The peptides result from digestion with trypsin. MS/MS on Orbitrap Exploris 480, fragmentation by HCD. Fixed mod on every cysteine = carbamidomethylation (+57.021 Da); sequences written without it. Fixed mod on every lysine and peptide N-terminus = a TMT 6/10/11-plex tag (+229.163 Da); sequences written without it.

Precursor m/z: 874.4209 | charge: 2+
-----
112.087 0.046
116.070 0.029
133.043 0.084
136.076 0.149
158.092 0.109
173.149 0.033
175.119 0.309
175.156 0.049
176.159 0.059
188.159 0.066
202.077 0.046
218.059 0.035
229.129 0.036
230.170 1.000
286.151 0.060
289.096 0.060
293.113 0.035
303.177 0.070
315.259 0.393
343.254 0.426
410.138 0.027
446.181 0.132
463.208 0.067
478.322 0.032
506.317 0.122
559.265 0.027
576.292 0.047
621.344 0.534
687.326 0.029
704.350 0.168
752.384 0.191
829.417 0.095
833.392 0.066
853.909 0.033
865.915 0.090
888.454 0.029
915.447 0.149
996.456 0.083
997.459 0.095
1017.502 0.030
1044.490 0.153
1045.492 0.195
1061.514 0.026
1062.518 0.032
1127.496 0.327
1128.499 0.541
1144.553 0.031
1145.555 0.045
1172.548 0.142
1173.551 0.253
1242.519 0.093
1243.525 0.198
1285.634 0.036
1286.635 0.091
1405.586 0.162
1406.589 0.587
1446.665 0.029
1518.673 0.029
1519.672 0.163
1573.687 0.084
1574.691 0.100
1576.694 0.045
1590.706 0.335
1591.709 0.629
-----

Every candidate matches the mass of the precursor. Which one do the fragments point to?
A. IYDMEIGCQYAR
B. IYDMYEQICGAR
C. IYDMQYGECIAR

B, peptide IYDMYEQICGAR. The number of matched b and y ions is 9 for A, 18 for B and 9 for C.

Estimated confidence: confident, 99%
Marked peaks:
* 230.17 = intact tag
* 621.34 = b3
* 343.25 = b1
* 315.26 = a1
* 1127.50 = y9
* 175.12 = y1
* 1045.49 = b6 13C
* 752.38 = b4
* 704.35 = y6
* 1405.59 = y11
* 1044.49 = b6
* 136.08 = immonium Y
* 915.45 = b5
* 1172.55 = b7
* 446.18 = y4-NH3
* 506.32 = b2
* 158.09 = y1-NH3
* 997.46 = y8 13C
* 1242.52 = y10
* 133.04 = immonium C(cam)
* 996.46 = y8
* 303.18 = y3
* 463.21 = y4
* 833.39 = y7
* 286.15 = y3-NH3
* 289.10 = int(CGA)
* 576.29 = y5
* 112.09 = immonium R-NH3
* 1285.63 = b8
* 229.13 = y2-NH3
* 218.06 = int(CG)
* 293.11 = int(YE)
* 478.32 = a2
* 1144.55 = a7
* 687.33 = y6-NH3
* 410.14 = int(YDM)
* 559.27 = y5-NH3